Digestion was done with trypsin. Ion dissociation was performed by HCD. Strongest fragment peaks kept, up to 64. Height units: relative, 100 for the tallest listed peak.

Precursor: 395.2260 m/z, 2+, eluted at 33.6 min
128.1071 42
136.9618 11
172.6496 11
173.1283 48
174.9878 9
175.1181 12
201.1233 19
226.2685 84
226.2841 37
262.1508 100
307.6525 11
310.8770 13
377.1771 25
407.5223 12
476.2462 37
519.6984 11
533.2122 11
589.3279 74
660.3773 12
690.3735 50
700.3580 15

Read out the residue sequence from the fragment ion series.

The neutral mass is 788.437 Da for the 2+ precursor at m/z 395.2260.

y ladder (C-terminus first), start = water + proton (19.018):
y1 175.1181: +156.1003 = R
y2 262.1508: +87.0327 = S
y3 377.1771: +115.0263 = D
y4 476.2462: +99.0691 = V
y5 589.3279: +113.0817 = L/I
y6 690.3735: +101.0456 = T
Step from the last y ion to MH+: 99.07 = V

The assignment is VTLVDSR, and calculation gives its mass as 788.439 Da. The mass differences alone cannot distinguish L from I.

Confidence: 99%
Annotated peaks: a2 (173.1283), y1 (175.1181), b2 (201.1233), y2 (262.1508), y3 (377.1771), y4 (476.2462), y5 (589.3279), y6 (690.3735)